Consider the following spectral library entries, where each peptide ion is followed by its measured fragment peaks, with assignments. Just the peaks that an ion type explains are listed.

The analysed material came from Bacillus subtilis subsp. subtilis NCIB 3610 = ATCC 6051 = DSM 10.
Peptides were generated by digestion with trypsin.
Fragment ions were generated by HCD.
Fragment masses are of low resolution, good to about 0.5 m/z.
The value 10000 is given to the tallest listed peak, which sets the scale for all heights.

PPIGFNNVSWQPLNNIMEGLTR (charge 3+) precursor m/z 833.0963
276.20 = 2149 "y2"
420.20 = 1853 "b8 2+"
446.16 = 4726 "y4"
512.16 = 2073 "b5"
575.22 = 2989 "y5"
626.28 = 2138 "b6"
629.14 = 3830 "y11 2+"
684.34 = 1932 "y12-H2O 2+"
706.22 = 10000 "y6"
707.19 = 4334 "y6 M+1"
723.35 = 1849 "b7-NH3"
740.28 = 4203 "b7"
741.40 = 1826 "b7 M+1"
811.37 = 1971 "a8"
819.37 = 3248 "y7"
839.42 = 8195 "b8"
840.44 = 4349 "b8 M+1"
908.40 = 5128 "b9-H2O"
926.48 = 7385 "b9"
927.45 = 4123 "b9 M+1"
933.44 = 3473 "y8"
934.52 = 1939 "y8 M+1"
1047.44 = 7341 "y9"
1048.43 = 4397 "y9 M+1"
Estimated confidence: 99%

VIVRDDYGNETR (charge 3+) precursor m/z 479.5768
213.21 = 773 "b2"
235.07 = 2939 "b4 2+"
276.18 = 1872 "y2"
405.17 = 558 "y3"
422.72 = 1177 "b7-NH3 2+ or b7-H2O 2+"
519.17 = 599 "y4"
576.17 = 1412 "y5"
577.09 = 553 "y5 M+1"
613.18 = 10000 "y10 2+"
669.20 = 2179 "y11 2+"
698.27 = 1203 "b6"
699.20 = 597 "b6 M+1"
739.29 = 678 "y6"
Estimated confidence: 99%